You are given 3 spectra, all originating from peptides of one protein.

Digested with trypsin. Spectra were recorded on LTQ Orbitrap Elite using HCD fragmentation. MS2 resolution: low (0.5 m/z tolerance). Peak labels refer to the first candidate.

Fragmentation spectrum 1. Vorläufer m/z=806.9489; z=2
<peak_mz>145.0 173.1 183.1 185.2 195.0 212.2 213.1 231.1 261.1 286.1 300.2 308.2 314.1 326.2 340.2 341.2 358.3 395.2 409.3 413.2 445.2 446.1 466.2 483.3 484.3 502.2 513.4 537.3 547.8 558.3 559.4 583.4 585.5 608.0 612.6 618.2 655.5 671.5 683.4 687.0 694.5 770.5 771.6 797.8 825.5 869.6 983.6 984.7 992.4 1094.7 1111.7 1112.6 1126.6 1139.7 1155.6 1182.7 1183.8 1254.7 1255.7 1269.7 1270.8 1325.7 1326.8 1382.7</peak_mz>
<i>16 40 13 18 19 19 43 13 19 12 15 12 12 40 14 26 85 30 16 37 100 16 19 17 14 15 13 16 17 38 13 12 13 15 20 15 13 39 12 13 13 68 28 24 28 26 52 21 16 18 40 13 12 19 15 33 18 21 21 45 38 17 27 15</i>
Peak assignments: y2 +NK = 261.1 | y3 +P = 358.3 | y4 +S = 445.2 | y5 +L = 558.3 | y6 +I = 671.5 | y7 +V = 770.5 | y8 +V = 869.6 | y9 +N = 983.6 | y10 +Q = 1111.7 | y11 +A = 1182.7 | y12 +S = 1269.7 | y13 +L = 1382.7 | b2 +ET = 231.1 | b5 +LSA = 502.2 | y3-H2O = 340.2 | y3-NH3 = 341.2 | y10-NH3 = 1094.7 | b2-H2O = 213.1 | b3-H2O = 326.2 | b4-H2O = 413.2 | b8-H2O = 825.5 | y4 M+1 = 446.1 | y5 M+1 = 559.4 | y7 M+1 = 771.6 | y9 M+1 = 984.7 | y10 M+1 = 1112.6 | y11 M+1 = 1183.8 | y12 M+1 = 1270.8
Possible peptides:
1. ETLSAQNVVILSPNK | 0.99

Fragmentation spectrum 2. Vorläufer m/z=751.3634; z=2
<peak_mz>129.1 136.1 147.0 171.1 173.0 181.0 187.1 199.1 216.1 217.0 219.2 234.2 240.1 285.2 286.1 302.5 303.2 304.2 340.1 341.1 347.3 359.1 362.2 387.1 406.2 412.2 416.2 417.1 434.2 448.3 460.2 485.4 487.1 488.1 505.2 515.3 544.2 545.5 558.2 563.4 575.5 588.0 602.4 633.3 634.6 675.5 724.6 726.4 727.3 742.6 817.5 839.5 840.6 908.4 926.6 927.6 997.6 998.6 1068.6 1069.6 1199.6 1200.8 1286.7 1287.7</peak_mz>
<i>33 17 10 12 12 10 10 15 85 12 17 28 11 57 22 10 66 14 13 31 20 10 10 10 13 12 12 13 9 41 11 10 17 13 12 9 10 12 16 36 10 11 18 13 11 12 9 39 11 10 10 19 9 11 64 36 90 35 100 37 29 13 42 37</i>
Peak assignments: y1 +K = 147.0 | y2 +S = 234.2 | y3 +L = 347.3 | y4 +T = 448.3 | y5 +D = 563.4 | y6 +Y = 726.4 | y7 +L = 839.5 | y8 +S = 926.6 | y9 +A = 997.6 | y10 +A = 1068.6 | y11 +M = 1199.6 | y12 +S = 1286.7 | b2 +TN = 216.1 | b3 +S = 303.2 | b4 +M = 434.2 | b5 +A = 505.2 | y1-H2O = 129.1 | b2-NH3 = 199.1 | b3-H2O = 285.2 | b4-H2O = 416.2 | b4-NH3 = 417.1 | b6-H2O = 558.2 | a4 = 406.2 | prec-H2O(2+) = 742.6 | imm Y = 136.1 | y6 M+1 = 727.3 | y7 M+1 = 840.6 | y8 M+1 = 927.6 | y9 M+1 = 998.6 | y10 M+1 = 1069.6 | y11 M+1 = 1200.8 | y12 M+1 = 1287.7
Possible peptides:
1. TNSMAASLYDTLSK | 0.99

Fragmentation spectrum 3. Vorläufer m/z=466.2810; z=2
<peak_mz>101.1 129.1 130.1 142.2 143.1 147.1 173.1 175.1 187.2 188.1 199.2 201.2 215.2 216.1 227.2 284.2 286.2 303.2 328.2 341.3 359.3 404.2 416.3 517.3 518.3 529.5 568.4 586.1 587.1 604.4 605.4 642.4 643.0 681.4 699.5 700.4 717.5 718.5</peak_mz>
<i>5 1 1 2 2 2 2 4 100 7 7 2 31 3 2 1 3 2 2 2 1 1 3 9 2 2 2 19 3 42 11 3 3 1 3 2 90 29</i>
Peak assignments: y1 +R = 175.1 | y2 +Q = 303.2 | y3 +I = 416.3 | y4 +T = 517.3 | y5 +S = 604.4 | y6 +I = 717.5 | b2 +TI = 215.2 | b3 +I = 328.2 | y2-NH3 = 286.2 | y6-H2O = 699.5 | a2 = 187.2 | y4 M+1 = 518.3 | y5 M+1 = 605.4 | y6 M+1 = 718.5
Possible peptides:
1. TIISTIQR | 0.99

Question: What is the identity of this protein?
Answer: UvrD-like helicase ATP-binding domain-containing protein (Ccel_1050, B8I9F0, Ruminiclostridium cellulolyticum).

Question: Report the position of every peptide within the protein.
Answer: TIISTIQR (218-225), ETLSAQNVVILSPNK (266-280), TNSMAASLYDTLSK (610-623).

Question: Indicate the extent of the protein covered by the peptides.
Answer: They cover 5% of the protein, 37 of its 702 residues.